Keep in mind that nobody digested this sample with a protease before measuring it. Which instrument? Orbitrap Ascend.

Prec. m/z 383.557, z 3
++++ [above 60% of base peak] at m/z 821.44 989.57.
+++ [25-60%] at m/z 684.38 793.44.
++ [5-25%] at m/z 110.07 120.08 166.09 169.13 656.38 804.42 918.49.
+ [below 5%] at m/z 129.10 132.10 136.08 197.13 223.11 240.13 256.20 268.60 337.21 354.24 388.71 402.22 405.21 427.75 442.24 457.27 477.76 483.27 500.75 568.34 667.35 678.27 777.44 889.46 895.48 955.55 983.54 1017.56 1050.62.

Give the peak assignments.
Imm-H = 110.07, y1 = 132.10, int. PV-CO = 169.13, int. PV = 197.13, b6-H2O++ = 402.22, a5 = 656.38, b5-NH3 = 667.35, b5 = 684.38, a6 = 793.44, b6-NH3 = 804.42, b6 = 821.44, b7 = 918.49, a8 = 989.57, b8 = 1017.56

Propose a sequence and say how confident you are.
RERLEHPVL
Reliability: 99%